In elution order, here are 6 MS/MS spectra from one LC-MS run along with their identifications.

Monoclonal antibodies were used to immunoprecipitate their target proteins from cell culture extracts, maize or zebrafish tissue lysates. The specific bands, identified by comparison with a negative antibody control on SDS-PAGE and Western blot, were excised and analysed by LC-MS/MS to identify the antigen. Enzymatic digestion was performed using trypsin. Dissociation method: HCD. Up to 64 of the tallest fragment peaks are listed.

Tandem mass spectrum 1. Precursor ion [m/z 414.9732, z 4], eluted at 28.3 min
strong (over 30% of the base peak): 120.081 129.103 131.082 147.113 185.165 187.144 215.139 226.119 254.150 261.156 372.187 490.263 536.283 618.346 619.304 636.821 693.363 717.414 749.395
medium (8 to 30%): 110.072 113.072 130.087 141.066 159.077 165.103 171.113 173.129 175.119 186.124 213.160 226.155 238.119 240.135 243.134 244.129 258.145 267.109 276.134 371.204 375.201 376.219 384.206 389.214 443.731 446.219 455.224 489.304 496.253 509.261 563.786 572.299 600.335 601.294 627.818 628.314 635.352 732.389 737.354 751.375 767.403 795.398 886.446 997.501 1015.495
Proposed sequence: IGTLEKEHNVFQNK
Reliability: high, 99%
Explained peaks:
y1: 147.113
y2: 261.156
y2++: 131.082
y3: 389.214
y4: 536.283
y5: 635.352
y6: 749.395
y6++: 375.201
y7: 886.446
y7++: 443.731
y8: 1015.495
y9++: 572.299
y10++: 636.821
y11++: 693.363
b2: 171.113
y1-H2O: 129.103
y1-NH3: 130.087
y2-NH3: 244.129
y3-H2O: 371.204
y3-NH3: 372.187
y9-NH3++: 563.786
y10-H2O++: 627.818
y10-NH3++: 628.314
b3-H2O: 254.150
int(GT-H2O): 141.066
int(GT): 159.077
int(TL-CO): 187.144
int(TL): 215.139
int(EK-H2O): 240.135
int(LE): 243.134
int(EK): 258.145
int(EH): 267.109
int(FQ): 276.134
immonium H: 110.072
immonium F: 120.081

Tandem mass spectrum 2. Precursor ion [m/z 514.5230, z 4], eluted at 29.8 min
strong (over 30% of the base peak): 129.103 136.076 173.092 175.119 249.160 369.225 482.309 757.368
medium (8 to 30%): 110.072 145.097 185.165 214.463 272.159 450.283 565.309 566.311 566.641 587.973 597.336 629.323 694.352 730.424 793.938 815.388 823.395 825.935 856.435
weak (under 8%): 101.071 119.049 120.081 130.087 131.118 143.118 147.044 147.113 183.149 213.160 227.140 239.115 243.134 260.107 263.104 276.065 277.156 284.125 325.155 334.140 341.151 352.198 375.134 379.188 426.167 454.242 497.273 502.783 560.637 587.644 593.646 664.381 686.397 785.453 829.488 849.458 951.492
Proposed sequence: YLQSVRPLM[Oxidation]KEEDFKR
Reliability: high, 99%
Explained peaks:
y1: 175.119
y3: 450.283
y4: 565.309
y5: 694.352
y6: 823.395
y7: 951.492
y13++: 825.935
y14+++: 593.646
b2: 277.156
y13-CH4SO++: 793.938
a2: 249.160
immonium Q: 101.071
immonium F: 120.081
immonium Y: 136.076

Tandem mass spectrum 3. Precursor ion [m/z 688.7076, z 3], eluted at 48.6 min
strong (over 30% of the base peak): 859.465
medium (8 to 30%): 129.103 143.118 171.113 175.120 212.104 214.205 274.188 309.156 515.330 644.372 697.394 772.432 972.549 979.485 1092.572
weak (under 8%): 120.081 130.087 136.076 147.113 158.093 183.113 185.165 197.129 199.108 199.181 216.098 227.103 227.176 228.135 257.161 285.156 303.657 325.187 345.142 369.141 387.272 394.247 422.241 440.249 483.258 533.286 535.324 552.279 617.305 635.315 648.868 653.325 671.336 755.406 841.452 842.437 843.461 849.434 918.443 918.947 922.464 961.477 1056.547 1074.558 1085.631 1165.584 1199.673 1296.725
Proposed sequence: GLGGPTSTPPNLISQEQLVR
Reliability: high, 99%
Explained peaks:
y1: 175.120
y2: 274.188
y3: 387.272
y4: 515.330
y5: 644.372
y6: 772.432
y7: 859.465
y8: 972.549
y9: 1085.631
y10: 1199.673
y11: 1296.725
y11++: 648.868
y12++: 697.394
b2: 171.113
b3: 228.135
b4: 285.156
b6: 483.258
b8: 671.336
b11: 979.485
b12: 1092.572
y1-NH3: 158.093
y2-NH3: 257.161
y6-NH3: 755.406
y7-H2O: 841.452
y7-NH3: 842.437
b7-H2O: 552.279
b8-H2O: 653.325
b11-H2O: 961.477
b12-H2O: 1074.558
a2: 143.118
int(PT): 199.108
int(LI-CO): 199.181
int(PN): 212.104
int(SQ): 216.098
int(LI): 227.176
int(PPN): 309.156
int(PNL): 325.187
int(SQE): 345.142
int(PPNL): 422.241
int(PPNLI): 535.324

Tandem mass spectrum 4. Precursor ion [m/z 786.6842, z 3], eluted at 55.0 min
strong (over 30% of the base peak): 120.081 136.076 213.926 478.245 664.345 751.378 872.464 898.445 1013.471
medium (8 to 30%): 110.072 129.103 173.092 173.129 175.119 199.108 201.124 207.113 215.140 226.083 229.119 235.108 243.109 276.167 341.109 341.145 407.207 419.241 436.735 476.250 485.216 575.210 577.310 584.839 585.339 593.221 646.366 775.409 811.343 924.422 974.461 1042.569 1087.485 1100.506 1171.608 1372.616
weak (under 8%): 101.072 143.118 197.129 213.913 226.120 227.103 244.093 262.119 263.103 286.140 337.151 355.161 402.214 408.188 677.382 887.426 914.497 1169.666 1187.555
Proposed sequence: ISFDNEYFNQSDFSSVAMTR
Reliability: high, 99%
Explained peaks:
y1: 175.119
y2: 276.167
y3: 407.207
y4: 478.245
y5: 577.310
y6: 664.345
y7: 751.378
y8: 898.445
y9: 1013.471
y10: 1100.506
b2: 201.124
a2: 173.129
int(SF-CO): 207.113
int(NE-H2O): 226.083
int(SF): 235.108
int(NQ): 243.109
int(NE): 244.093
int(FN): 262.119
int(FD): 263.103
immonium Q: 101.072
immonium F: 120.081
immonium Y: 136.076
Probably co-isolated: FEAHPNDLYVEGLPENIPFR, 3+, precursor 786.39. Ions: y3 419.241, b4 485.216, y5 646.366, y6 775.409, b7 811.343, y7 872.464, b8 924.422, y9 1042.569, b9 1087.485, y10 1171.608, b12 1372.616

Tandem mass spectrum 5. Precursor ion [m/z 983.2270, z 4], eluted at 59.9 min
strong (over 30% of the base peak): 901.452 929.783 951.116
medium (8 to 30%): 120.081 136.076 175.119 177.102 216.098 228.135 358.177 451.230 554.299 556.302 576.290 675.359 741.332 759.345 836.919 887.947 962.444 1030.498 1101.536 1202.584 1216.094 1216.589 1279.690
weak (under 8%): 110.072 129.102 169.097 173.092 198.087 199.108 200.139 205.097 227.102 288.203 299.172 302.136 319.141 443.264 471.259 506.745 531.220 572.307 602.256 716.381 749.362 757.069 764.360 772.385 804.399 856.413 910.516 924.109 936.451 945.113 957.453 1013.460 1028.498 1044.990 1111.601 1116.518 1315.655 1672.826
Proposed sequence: GFNTEALNIYQFTPPHYYTPPYLTAEPEVTYHR
Reliability: fairly high, 90%
Explained peaks:
y1: 175.119
y4: 576.290
y5: 675.359
y6: 804.399
y7: 901.452
y7++: 451.230
y8: 1030.498
y9: 1101.536
y10: 1202.584
y11: 1315.655
y14: 1672.826
y14++: 836.919
y20++: 1216.094
y23+++: 936.451
y25+++: 1028.498
b2: 205.097
b3: 319.141
y8-NH3: 1013.460
y8-H2O++: 506.745
b5-H2O: 531.220
b6-H2O: 602.256
a2: 177.102
int(TA): 173.092
int(NT-H2O): 198.087
int(TP): 199.108
int(LN-CO): 200.139
int(NT): 216.098
int(EP): 227.102
int(LN): 228.135
int(ALN): 299.172
int(TEA): 302.136
int(PPY): 358.177
int(PPYL): 471.259
int(PPYLT): 572.307
int(PPHYYT): 759.345
immonium H: 110.072
immonium F: 120.081
immonium Y: 136.076
y20++ 13C: 1216.589

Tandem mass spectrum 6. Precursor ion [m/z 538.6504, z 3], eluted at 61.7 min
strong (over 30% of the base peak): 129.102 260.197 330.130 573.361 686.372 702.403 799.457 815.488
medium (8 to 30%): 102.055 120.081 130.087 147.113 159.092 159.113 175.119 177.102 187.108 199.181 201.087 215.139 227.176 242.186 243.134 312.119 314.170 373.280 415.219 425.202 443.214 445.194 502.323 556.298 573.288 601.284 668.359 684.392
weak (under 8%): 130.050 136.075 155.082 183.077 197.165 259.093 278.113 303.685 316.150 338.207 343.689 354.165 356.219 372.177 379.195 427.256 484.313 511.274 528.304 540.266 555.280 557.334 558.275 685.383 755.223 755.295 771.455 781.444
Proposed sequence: IKSVEELLEAELLK
Reliability: high, 99%
Explained peaks:
y1: 147.113
y2: 260.197
y3: 373.280
y4: 502.323
y5: 573.361
y6: 702.403
y7: 815.488
b2: 242.186
b5: 557.334
b6: 686.372
b6++: 343.689
b7: 799.457
y1-H2O: 129.102
y1-NH3: 130.087
y4-H2O: 484.313
y6-H2O: 684.392
y6-NH3: 685.383
b6-H2O: 668.359
b7-H2O: 781.444
int(SV-CO): 159.113
int(EA-H2O): 183.077
int(SV): 187.108
int(LL-CO): 199.181
int(EA): 201.087
int(EL-CO): 215.139
int(LL): 227.176
int(EL): 243.134
int(EE): 259.093
int(EAE-H2O): 312.119
int(LEA): 314.170
int(SVE): 316.150
int(EAE): 330.130
int(ELL-H2O): 338.207
int(EEL-H2O): 354.165
int(ELL): 356.219
int(EEL): 372.177
int(LLEA): 427.256
int(LEAE): 443.214
int(SVEE): 445.194
immonium E: 102.055